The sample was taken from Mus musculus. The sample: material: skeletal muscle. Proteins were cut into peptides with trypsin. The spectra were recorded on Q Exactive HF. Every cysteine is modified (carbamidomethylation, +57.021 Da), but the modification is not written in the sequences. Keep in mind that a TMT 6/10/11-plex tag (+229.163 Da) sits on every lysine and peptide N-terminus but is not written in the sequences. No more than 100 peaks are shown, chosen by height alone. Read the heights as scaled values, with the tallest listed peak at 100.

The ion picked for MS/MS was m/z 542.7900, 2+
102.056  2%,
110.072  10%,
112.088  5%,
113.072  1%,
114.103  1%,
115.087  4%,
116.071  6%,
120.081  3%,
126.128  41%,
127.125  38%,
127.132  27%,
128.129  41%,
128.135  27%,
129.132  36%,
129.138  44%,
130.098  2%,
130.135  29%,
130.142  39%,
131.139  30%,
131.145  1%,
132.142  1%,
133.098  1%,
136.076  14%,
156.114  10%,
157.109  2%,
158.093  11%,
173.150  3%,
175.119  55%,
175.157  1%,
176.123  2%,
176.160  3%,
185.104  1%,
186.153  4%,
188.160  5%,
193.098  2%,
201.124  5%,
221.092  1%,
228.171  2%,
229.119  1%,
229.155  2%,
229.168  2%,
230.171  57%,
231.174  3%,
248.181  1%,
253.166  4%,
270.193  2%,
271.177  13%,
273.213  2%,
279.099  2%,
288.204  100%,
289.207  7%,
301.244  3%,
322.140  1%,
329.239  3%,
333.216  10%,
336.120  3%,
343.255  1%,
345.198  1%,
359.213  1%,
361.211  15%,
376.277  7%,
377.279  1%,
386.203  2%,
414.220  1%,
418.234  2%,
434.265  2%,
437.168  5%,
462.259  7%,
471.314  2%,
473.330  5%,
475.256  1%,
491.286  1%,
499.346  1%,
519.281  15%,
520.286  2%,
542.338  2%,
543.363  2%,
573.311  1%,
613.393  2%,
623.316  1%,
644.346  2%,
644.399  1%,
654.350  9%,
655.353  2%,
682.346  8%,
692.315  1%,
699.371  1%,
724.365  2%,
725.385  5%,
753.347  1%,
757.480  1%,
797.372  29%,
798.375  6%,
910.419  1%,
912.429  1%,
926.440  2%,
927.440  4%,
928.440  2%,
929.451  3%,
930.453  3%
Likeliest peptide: MTGYDIR
Certainty: almost certain
Modified residues: only the fixed ones; Monoisotopic mass: 1083.5586 Da; Precursor error: +6.3 ppm; Intensity explained: 84%; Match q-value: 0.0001; Protein match: Nebulin (Neb, A0A571BF58); Residues: 4463-4469; Residues the ladder does not order: none
Peak labels:
mz,ion
112.088,imm. R-NH3
126.128,reporter
127.125,reporter
127.132,reporter
128.129,reporter
128.135,reporter
129.132,reporter
129.138,reporter
130.135,reporter
130.142,reporter
131.139,reporter
131.145,reporter
132.142,reporter 13C
136.076,imm. Y
157.109,y1-H2O+
158.093,y1-NH3+
175.119,y1+
176.123,y1+ 13C
193.098,int. GY-CO
201.124,int. DI-CO
221.092,int. GY
229.119,int. DI
230.171,intact tag
231.174,intact tag 13C
270.193,y2-H2O+
271.177,y2-NH3+
279.099,int. YD
288.204,y2+
289.207,y2+ 13C
322.140,int. TGY
333.216,a1+
336.120,int. GYD
361.211,b1+
386.203,y3-NH3+
434.265,a2+
437.168,int. TGYD
462.259,b2+
491.286,a3+
519.281,b3+
520.286,b3+ 13C
623.316,y5+
654.350,a4+
655.353,a4+ 13C
682.346,b4+
724.365,y6+
797.372,b5+
798.375,b5+ 13C